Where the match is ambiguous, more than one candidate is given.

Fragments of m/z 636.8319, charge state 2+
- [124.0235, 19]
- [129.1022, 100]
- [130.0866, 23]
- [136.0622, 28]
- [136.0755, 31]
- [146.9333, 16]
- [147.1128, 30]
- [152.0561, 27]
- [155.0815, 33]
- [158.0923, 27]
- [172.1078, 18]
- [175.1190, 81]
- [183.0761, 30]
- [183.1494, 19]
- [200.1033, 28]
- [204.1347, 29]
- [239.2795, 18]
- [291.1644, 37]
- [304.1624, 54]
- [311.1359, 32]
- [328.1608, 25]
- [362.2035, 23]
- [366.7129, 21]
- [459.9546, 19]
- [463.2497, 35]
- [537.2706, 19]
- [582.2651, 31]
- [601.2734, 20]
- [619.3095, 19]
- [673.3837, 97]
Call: QAQSGQPLTASGK
How sure: 99%
PTMs: none
Molecular formula: C52H89N17O20
Precursor error: +1.8 ppm
Intensity explained: 54%
Backbone bonds with an ion: 8 of 12
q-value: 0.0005
Measured neutral mass: 1271.649 Da
Stretches of unproven order: Q1-A2, S4-Q6, P7-L8
Fragment matches: 147.1128 is y1 +K, 204.1347 is y2 +G, 291.1644 is y3 +S, 362.2035 is y4 +A, 463.2497 is y5 +T, 673.3837 is y7 +PL, 200.1033 is b2 +QA, 328.1608 is b3 +Q, 129.1022 is y1-18, 130.0866 is y1-17, 183.0761 is b2-17, 311.1359 is b3-17, 582.2651 is b6-18, 172.1078 is a2

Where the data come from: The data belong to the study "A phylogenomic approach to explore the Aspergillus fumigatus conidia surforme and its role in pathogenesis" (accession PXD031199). Trypsin shaving of the conidial surface of four Aspergillus species (A. fumigatus, A. fischeri, A. oerlinghausenensis, A. lentulus) in resting and swollen (4 h germinated) conidia. The aim is to find surface proteins unique to A. fumigatus. Three biological replicates per species. Conditions of this sample: material: conidial surface peptides (trypsin shaving); medium: potato dextrose agar. The peptides come from proteins digested with trypsin. Acquired on Q Exactive HF.